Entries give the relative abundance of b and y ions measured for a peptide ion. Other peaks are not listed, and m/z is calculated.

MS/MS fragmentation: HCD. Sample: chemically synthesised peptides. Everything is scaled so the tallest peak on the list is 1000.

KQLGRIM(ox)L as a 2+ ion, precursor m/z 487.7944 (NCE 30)
132.102, 35 y1; 257.161, 108 b2; 279.137, 47 y2; 292.187, 4 b5++; 348.729, 5 b6++
370.245, 81 b3; 392.221, 21 y3; 422.247, 88 b7++; 423.747, 38 y7++; 548.323, 11 y4
583.367, 20 b5; 605.344, 368 y5; 696.452, 16 b6; 718.428, 1000 y6; 846.487, 832 y7

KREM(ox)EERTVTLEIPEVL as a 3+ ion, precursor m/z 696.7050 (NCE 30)
132.102, 222 y1; 231.170, 342 y2; 457.266, 377 y4; 588.296, 25 b9++; 695.361, 58 b11++
759.883, 854 b12++; 816.425, 1000 b13++; 929.472, 681 b15++; 979.007, 73 b16++; 980.506, 82 y16++

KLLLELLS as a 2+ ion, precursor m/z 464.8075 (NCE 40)
106.050, 822 y1; 219.134, 307 y2; 242.186, 132 b2; 355.270, 383 b3; 468.354, 438 b4
597.397, 1000 b5; 710.481, 732 b6; 823.565, 37 b7

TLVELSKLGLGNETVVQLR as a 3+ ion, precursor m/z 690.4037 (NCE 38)
175.119, 209 y1; 215.139, 1000 b2; 288.203, 94 y2; 314.207, 113 b3; 386.234, 30 b7++
416.262, 202 y3; 443.250, 79 b4; 515.330, 402 y4; 556.334, 34 b5; 556.340, 34 b11++
614.398, 247 y5; 713.922, 78 y13++; 715.446, 365 y6; 757.438, 49 y14++; 844.489, 139 y7
878.502, 32 y16++; 884.545, 14 b8; 958.532, 117 y8; 1015.553, 454 y9; 1128.637, 130 y10
1185.659, 630 y11; 1298.743, 315 y12; 1426.838, 17 y13; 1513.870, 32 y14

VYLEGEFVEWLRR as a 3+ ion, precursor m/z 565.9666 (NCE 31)
175.119, 53 y1; 263.139, 177 b2; 315.695, 7 y4++; 376.223, 14 b3; 429.751, 5 y6++
444.304, 5 y3; 503.285, 34 y7++; 567.806, 7 y8++; 596.317, 269 y9++; 630.383, 22 y4
660.838, 350 y10++; 717.380, 1000 y11++; 759.426, 6 y5; 798.912, 342 y12++

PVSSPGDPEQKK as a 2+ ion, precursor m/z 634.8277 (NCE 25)
147.113, 72 y1; 197.128, 431 b2; 275.208, 52 y2; 284.160, 206 b3; 371.193, 339 b4
403.266, 73 y3; 449.735, 62 y8++; 468.245, 15 b5; 536.767, 496 y10++; 586.301, 176 y11++
629.362, 1000 y5; 640.294, 778 b7; 801.410, 73 y7; 866.389, 65 b9; 898.463, 624 y8
985.495, 194 y9; 994.448, 78 b10; 1072.527, 797 y10; 1122.543, 68 b11; 1171.595, 19 y11

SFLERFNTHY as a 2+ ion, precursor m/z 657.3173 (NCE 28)
182.081, 69 y1; 235.108, 268 b2; 319.140, 535 y2; 348.192, 74 b3; 419.204, 46 y6++
420.188, 115 y3; 447.727, 20 b7++; 477.234, 20 b4; 483.725, 16 y7++; 498.251, 58 b8++
534.231, 55 y4; 540.267, 155 y8++; 566.780, 1000 b9++; 613.801, 86 y9++; 633.336, 85 b5
681.299, 59 y5; 780.404, 54 b6; 837.400, 78 y6; 894.447, 276 b7; 966.443, 135 y7
995.495, 957 b8; 1079.527, 185 y8; 1132.553, 59 b9